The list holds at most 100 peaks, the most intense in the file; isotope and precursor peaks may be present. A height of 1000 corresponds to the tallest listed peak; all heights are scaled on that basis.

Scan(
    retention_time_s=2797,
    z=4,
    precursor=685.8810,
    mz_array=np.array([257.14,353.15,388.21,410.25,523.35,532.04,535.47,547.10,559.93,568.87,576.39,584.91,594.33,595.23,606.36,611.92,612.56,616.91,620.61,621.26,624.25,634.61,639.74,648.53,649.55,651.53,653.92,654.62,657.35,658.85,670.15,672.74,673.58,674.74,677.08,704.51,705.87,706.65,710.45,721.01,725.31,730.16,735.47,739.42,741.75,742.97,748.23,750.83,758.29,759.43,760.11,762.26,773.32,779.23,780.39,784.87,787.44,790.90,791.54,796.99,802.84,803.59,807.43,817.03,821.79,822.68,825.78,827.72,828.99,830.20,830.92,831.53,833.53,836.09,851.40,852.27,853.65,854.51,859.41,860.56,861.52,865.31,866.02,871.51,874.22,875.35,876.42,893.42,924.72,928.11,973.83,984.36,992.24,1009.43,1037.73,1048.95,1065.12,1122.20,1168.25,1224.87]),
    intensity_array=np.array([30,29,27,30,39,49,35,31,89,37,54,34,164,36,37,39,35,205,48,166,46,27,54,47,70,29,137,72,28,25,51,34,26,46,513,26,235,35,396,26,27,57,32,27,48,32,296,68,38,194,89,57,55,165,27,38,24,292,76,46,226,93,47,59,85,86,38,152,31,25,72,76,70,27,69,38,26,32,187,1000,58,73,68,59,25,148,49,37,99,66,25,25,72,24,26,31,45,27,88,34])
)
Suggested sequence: ELQKLPALKDSPTQEREELFIQK
Certainty: confident
Modified residues: none | Calculated monoisotopic mass: 2739.4807 Da | Precursor mass error: +5.2 ppm | Share of listed intensity explained: 37% | Bonds covered: 8 of 22 | Protein: Serine/threonine-protein phosphatase 2A 56 kDa regulatory subunit delta isoform (PPP2R5D, Q14738) | Residues: 99-121 | Precursor neutral mass: 2739.495 Da
Fragment ions: y3 388.21 | y4 535.47 | y13++ 802.84 | y14++ 860.56 | y15++ 924.72 | y15+++ 616.91 | y18+++ 710.45 | y19+++ 748.23 | y20+++ 790.90 | b8 893.42 | b5-H2O 594.33 | b20-H2O++ 1168.25 | y12++ or y6-H2O 759.43 | b5-H2O isotope 595.23

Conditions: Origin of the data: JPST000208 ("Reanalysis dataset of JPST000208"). In terms of species, the sample is from Homo sapiens. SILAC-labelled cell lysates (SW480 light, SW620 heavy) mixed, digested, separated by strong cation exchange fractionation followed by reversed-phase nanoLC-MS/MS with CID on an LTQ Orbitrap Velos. The sample: material: cultured cells; health: colorectal cancer; mixed cell lines: SW480 (non-metastatic) and SW620 (metastatic). Enzyme: trypsin. The instrument used was LTQ Orbitrap Velos. MS2 resolution: low (0.5 m/z tolerance).